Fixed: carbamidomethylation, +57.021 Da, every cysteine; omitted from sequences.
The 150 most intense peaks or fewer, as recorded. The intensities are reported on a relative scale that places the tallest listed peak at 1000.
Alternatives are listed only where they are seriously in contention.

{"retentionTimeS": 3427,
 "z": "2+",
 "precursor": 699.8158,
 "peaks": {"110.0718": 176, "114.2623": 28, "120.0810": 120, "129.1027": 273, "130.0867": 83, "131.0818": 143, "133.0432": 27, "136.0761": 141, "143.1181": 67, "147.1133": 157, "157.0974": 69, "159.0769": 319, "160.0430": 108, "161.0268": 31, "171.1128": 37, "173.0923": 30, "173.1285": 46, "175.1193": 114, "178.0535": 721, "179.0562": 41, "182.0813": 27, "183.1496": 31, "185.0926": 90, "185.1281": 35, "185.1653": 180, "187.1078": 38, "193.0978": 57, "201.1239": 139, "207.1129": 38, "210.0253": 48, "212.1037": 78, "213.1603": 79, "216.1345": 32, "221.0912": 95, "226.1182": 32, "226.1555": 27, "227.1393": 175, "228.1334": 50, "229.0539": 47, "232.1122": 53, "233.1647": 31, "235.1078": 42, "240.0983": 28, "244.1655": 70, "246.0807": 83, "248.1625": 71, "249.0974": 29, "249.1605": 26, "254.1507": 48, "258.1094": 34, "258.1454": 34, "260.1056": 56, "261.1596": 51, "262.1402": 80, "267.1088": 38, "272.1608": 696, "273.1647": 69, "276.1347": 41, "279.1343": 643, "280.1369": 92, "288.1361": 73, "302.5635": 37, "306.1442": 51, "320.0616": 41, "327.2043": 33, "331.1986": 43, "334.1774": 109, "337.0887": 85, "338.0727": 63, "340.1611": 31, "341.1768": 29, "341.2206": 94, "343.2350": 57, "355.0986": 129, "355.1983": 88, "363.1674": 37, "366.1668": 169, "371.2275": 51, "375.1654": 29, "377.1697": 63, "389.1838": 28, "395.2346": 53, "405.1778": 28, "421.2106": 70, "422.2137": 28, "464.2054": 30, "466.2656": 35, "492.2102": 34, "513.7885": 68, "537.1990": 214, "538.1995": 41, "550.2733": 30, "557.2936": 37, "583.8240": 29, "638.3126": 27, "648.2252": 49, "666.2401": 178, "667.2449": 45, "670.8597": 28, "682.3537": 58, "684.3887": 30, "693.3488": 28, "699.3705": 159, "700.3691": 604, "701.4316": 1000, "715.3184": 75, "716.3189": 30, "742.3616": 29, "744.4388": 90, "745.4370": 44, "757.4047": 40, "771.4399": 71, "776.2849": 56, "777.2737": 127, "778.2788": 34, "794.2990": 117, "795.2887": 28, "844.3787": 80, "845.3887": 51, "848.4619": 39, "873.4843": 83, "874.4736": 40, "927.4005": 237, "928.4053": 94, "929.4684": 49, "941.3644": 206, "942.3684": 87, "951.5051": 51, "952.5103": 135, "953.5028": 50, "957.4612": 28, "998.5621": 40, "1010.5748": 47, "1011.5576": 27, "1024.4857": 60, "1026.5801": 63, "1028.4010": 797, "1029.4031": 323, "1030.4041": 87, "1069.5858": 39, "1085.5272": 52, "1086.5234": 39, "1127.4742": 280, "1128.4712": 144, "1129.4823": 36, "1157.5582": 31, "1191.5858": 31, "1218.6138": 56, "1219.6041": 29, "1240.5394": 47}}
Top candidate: SALVSFQECDDK
Assignment confidence: 0.99
PTMs: only the fixed ones
Molecular formula: C58H91N15O23S
Matched intensity: 36%
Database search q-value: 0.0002
Measured neutral mass: 1397.617 Da
Order not shown by the fragments: S1-A2
Assigned peaks: 147.1133 y1, 262.1402 y2, 377.1697 y3, 537.1990 y4, 666.2401 y5, 794.2990 y6, 941.3644 y7, 1028.4010 y8, 1127.4742 y9, 159.0769 b2, 272.1608 b3, 371.2275 b4, 129.1027 y1-H2O, 130.0867 y1-NH3, 648.2252 y5-H2O, 776.2849 y6-H2O, 777.2737 y6-NH3, 254.1507 b3-H2O, 131.0818 a2, 244.1655 a3, 343.2350 a4, 334.1774 internal VSF, 363.1674 internal SFQ, 405.1778 internal FQE, 492.2102 internal SFQE, 120.0810 Imm-F, 133.0432 Imm-C(cam), 273.1647 b3 isotope, 538.1995 y4 isotope, 667.2449 y5 isotope, 778.2788 y6-NH3 isotope, 942.3684 y7 isotope, 1029.4031 y8 isotope, 1030.4041 y8 2nd isotope, 1128.4712 y9 isotope, 1129.4823 y9 2nd isotope

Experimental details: Sampled organism(s): Tenebrio molitor. Recorded for this sample: material: ovary; time: 1 days post-eclosion. Proteins were digested with trypsin. Precursors were fragmented using HCD; instrument: Q Exactive HF.